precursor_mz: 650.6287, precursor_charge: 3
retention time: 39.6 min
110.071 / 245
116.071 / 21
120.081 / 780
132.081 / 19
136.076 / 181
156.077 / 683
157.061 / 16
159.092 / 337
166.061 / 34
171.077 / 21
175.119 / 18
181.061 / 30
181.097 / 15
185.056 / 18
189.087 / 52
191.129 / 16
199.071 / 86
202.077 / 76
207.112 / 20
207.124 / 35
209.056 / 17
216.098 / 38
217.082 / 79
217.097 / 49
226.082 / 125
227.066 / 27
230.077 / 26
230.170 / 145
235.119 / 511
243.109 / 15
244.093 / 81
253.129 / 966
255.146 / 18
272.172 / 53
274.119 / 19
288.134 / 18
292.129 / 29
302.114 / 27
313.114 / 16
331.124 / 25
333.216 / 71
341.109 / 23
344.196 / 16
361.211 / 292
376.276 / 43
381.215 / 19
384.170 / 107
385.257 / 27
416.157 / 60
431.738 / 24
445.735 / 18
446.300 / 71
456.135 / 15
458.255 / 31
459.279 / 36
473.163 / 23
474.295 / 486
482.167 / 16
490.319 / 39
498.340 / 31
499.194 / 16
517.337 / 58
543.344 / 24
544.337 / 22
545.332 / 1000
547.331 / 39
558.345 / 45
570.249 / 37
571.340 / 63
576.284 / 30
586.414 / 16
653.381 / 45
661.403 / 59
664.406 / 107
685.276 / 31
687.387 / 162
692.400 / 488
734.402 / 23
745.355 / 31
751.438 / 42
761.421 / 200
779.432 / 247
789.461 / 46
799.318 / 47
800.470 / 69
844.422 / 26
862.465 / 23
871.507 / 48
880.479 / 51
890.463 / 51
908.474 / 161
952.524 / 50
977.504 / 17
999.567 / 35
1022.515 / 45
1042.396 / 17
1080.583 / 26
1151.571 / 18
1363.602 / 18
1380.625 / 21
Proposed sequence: (tmt)-MIAFSENENDWMPH
ID confidence: 99%
Close rivals: none close
Modifications: a TMT 6/10/11-plex tag on the N-terminus; Chemical formula: C83[13C]4H125N20[15N]O26S2; Monoisotopic mass: 1948.8651 Da; Explained intensity: 80%; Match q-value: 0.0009; Protein match: GTP cyclohydrolase-2 (ribA, A0A1Z3W7M4); Position in protein: 19-32; Termini: one end was not made by the enzyme; Residues whose order the peaks leave open: none
Fragment matches: 110.071 imm H, 120.081 imm F, 156.077 y1, 159.092 imm W, 189.087 int(SE-28), 199.071 int(SE-18), 216.098 int(EN-28), 217.082 int(SE), 226.082 int(EN-18), 230.077 int(ND), 230.170 cleaved tag, 235.119 y2-18, 244.093 int(EN), 253.129 y2, 274.119 int(DW-28), 302.114 int(DW), 313.114 int(SEN-18), 331.124 int(SEN), 333.216 a1, 361.211 b1, 384.170 y3, 416.157 int(NDW), 446.300 a2, 473.163 int(NEND), 474.295 b2, 517.337 a3, 545.332 b3, 570.249 y4, 664.406 a4, 685.276 y5, 692.400 b4, 751.438 a5, 761.421 b5-18, 779.432 b5, 799.318 y6, 880.479 a6, 890.463 b6-18, 908.474 b6, 1022.515 b7, 1042.396 y8, 1151.571 b8, 1363.602 b10-17, 1380.625 b10

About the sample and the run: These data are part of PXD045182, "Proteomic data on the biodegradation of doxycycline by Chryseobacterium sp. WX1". The specimen is from Chryseobacterium sp. P567. Conditions of this sample: strain: WX1; material: cells; time: 24 h; medium: doxycycline degradation medium. Peptides were generated by digestion with trypsin. Fragmentation was carried out by HCD, with Orbitrap Exploris 480 as the instrument.